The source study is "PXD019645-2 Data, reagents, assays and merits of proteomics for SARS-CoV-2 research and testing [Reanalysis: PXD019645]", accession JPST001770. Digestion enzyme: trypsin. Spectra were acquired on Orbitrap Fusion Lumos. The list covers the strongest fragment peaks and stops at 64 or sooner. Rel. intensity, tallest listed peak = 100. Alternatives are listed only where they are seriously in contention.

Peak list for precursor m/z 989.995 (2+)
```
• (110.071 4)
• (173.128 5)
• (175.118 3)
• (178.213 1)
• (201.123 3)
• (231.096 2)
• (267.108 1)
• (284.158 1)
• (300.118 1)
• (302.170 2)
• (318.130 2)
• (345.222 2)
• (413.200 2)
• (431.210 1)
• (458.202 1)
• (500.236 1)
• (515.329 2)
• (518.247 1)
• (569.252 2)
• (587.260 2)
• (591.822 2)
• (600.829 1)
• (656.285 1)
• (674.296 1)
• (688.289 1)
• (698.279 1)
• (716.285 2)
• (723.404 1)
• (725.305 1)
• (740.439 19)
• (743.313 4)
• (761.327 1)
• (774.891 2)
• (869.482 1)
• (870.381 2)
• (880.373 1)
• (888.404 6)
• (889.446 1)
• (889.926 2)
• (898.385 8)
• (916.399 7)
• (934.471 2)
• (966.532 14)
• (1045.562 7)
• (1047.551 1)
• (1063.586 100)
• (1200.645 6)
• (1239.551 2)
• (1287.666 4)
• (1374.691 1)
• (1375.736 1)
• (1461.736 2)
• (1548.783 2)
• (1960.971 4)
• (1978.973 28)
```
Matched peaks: 175.118 y1 +R | 345.222 y3 +GL | 515.329 y5 +GL | 740.439 y7 +PQ | 869.482 y8 +E | 966.532 y9 +P | 1063.586 y10 +P | 1200.645 y11 +H | 600.829 y11^2 | 1287.666 y12 +S | 1461.736 y14 +SS | 1548.783 y15 +S | 774.891 y15^2 | 889.926 y17^2 +TE | 201.123 b2 +TV | 302.170 b3 +T | 431.210 b4 +E | 518.247 b5 +S | 916.399 b9 | 1239.551 b12 +PPE | 591.822 y11-H2O^2 | 284.158 b3-H2O | 413.200 b4-H2O | 500.236 b5-H2O | 587.260 b6-H2O | 674.296 b7-H2O | 761.327 b8-H2O | 898.385 b9-H2O | 173.128 a2 | 888.404 a9 | 1978.973 parent | 231.096 internal-TE | 300.118 internal-TES-H2O | 318.130 internal-TES | 110.071 imm H
Call: TVTESSSSHPPEPQGLGLR
Confidence: near certain
Lower-ranked matches: none close
PTMs: none
Elemental formula: C83H135N25O31
Calculated monoisotopic mass: 1977.9756 Da
Matched intensity: 87%
Backbone bonds with an ion: 13 of 18
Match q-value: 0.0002
Precursor neutral mass: 1977.975 Da